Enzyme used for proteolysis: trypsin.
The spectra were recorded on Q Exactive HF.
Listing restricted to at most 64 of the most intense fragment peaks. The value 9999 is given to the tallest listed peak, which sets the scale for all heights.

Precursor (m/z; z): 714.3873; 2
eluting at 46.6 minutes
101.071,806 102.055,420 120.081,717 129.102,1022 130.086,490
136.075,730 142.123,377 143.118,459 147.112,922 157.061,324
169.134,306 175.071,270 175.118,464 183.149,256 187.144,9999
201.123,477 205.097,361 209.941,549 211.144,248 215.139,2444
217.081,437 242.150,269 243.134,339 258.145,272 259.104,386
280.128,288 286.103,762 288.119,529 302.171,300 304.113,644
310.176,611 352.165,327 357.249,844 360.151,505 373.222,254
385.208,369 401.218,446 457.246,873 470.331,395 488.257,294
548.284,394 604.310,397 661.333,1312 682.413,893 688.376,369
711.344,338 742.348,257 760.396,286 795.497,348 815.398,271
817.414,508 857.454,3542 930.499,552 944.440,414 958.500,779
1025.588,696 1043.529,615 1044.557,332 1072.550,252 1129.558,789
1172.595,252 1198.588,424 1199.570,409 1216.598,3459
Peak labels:
147.112,y1
357.249,y3
470.331,y4
682.413,y6
795.497,y7
1025.588,y9
175.071,b2
304.113,b3
129.102,y1-H2O
130.086,y1-NH3
157.061,b2-H2O
286.103,b3-H2O
102.055,imm(E)
Suggested sequence: SSEVTELPDLPLK (probable, 90%)
Monoisotopic mass: 1426.7555 Da
Error: +3.2 ppm
Explained intensity: 16%
Bonds covered: 8 of 12
Neutral mass: 1426.760 Da
Order not shown by the fragments: T5-E6, P8-D9, P11-L12